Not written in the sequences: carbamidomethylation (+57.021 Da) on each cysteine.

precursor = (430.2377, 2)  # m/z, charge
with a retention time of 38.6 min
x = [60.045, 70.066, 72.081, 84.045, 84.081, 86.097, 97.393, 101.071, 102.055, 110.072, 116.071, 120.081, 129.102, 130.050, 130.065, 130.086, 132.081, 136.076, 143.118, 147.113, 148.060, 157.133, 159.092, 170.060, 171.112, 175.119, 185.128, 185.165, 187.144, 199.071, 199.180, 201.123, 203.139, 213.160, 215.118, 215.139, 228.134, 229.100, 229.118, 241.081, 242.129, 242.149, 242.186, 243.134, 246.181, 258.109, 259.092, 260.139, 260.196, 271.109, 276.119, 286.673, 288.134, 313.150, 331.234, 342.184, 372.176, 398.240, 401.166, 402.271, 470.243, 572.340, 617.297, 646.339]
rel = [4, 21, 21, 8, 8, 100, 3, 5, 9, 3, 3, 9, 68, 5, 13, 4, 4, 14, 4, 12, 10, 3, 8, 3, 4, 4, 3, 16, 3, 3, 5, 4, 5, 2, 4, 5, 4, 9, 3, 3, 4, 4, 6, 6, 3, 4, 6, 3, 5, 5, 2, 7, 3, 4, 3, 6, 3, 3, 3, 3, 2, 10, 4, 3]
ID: WTPTNIK [70%]; else anything else [30%]
Fragment assignments: 70.066 [P immonium], 84.081 [K-NH3 immonium], 86.097 [L/I immonium], 129.102 [y(1)-H2O], 130.086 [y(1)-NH3], 147.113 [y(1)], 159.092 [W immonium], 242.186 [y(2)-H2O], 260.139 [a(2)], 260.196 [y(2)], 286.673 [y(5)++], 288.134 [b(2)], 313.150 [PTN internal], 572.340 [y(5)]

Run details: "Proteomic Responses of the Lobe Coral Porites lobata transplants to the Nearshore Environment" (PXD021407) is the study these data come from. Sample species: Porites lobata. Recorded for this sample: material: coral fragment; extract: host S9 post-mitochondrial protein fraction, tryptic digest. Proteolysis was carried out with trypsin. The mass spectrometer used was Q Exactive, with HCD as the fragmentation method.